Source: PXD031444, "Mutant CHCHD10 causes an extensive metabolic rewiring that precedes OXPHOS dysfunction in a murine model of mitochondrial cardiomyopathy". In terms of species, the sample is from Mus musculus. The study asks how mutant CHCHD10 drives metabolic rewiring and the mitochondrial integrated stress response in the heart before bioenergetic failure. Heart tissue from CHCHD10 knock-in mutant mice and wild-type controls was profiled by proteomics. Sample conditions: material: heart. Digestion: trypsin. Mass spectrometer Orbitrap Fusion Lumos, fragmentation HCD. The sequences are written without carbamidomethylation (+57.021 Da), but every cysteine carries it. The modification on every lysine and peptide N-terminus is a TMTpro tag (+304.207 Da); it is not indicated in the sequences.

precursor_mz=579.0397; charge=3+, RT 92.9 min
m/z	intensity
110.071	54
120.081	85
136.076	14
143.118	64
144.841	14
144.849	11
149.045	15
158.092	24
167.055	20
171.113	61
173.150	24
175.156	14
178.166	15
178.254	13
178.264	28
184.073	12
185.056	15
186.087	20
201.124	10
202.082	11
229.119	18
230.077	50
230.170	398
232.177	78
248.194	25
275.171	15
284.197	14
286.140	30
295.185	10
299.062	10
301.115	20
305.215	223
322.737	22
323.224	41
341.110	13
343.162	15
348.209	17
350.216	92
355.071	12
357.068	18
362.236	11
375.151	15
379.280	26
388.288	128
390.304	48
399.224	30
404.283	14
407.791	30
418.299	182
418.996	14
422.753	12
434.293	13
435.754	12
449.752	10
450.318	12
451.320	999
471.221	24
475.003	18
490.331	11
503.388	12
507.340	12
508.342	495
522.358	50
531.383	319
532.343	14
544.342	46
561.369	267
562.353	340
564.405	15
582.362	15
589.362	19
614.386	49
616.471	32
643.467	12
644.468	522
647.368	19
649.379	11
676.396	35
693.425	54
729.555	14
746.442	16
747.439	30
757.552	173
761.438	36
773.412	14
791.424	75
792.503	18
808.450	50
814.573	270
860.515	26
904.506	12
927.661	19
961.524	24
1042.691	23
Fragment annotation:
451.320  y1+ +K
508.342  y2+ +G
693.425  y4+ +NA
808.450  y5+ +D
418.299  b1+ +I
531.383  b2+ +L
644.468  b3+ +L
757.552  b4+ +L
814.573  b5+ +G
927.661  b6+ +L
1042.691  b7+ +D
434.293  y1-NH3+
490.331  y2-H2O+
561.369  y3-H2O+
562.353  y3-NH3+
676.396  y4-NH3+
791.424  y5-NH3+
904.506  y6-NH3+
961.524  y7-NH3+
390.304  a1+
503.388  a2+
616.471  a3+
729.555  a4+
143.118  internal LG-CO
158.092  internal NA-CO
171.113  internal LG
186.087  internal NA
201.124  internal LD-CO
202.082  internal DN-CO
229.119  internal LD
230.077  internal DN
284.197  internal LLG
286.140  internal GLD
301.115  internal DNA
343.162  internal LDN
399.224  internal LGLD
305.215  tag ion
Hits:
1) ILLLGLDNAGK [0.90]
2) ILILGLDNAGK [0.10]
The I/L forms fit the peaks equally well.
Formula: C67[13C]14H141N15[15N]4O21 | Calculated monoisotopic mass: 1734.0901 Da | Precursor error: +4.2 ppm | Precursor neutral mass: 1734.097 Da